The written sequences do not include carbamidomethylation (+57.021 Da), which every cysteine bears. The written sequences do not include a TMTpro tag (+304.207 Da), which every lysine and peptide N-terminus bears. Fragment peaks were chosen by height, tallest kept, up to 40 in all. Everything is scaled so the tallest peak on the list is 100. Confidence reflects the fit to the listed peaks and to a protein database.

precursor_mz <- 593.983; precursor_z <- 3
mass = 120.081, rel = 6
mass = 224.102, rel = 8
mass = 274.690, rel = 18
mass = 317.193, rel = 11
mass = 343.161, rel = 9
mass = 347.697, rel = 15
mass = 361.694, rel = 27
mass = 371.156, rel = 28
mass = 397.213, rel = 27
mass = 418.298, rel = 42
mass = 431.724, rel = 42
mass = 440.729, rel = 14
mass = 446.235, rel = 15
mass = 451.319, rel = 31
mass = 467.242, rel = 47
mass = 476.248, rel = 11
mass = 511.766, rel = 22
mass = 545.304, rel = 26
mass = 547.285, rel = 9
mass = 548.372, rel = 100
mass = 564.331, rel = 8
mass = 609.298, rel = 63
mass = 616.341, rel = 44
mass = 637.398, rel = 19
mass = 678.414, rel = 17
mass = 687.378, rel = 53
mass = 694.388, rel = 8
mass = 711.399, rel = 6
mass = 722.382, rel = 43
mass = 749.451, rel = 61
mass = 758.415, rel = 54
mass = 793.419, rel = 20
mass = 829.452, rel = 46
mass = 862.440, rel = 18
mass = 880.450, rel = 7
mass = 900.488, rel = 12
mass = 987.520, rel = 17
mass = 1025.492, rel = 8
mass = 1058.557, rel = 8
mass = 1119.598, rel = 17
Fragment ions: y3 +AAR = 317.193; y4 +E = 446.235; y5 +V = 545.304; y6 +A = 616.341; y7 +A = 687.378; y8 +A = 758.415; y9 +A = 829.452; y10 +A = 900.488; y11 +S = 987.520; y12 +A = 1058.557; b3 +CSG = 609.298; b4 +I = 722.382; b5 +A = 793.419; b6 +S = 880.450; b6-H2O = 862.440; a4 = 694.388
Rank 1: CSGIASAAAAAVEAAR
Match confidence: 0.99
Runners-up: none in contention
Monoisotopic mass: 1778.9270 Da
Backbone bonds with an ion: 11 of 15
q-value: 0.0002
Source protein: Nicotinate-nucleotide pyrophosphorylase [carboxylating] (QPRT, Q15274)
Protein's organism: Homo sapiens
Order not fixed by the main ion series: C1-G3, A14-R16

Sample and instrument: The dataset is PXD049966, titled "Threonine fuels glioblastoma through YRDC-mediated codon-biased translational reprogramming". The specimen is from Homo sapiens. Sample conditions: strain: GSC456; material: glioblastoma stem cells; health: glioblastoma; fraction: 04. Digestion: trypsin. Measured on Orbitrap Fusion Lumos (HCD).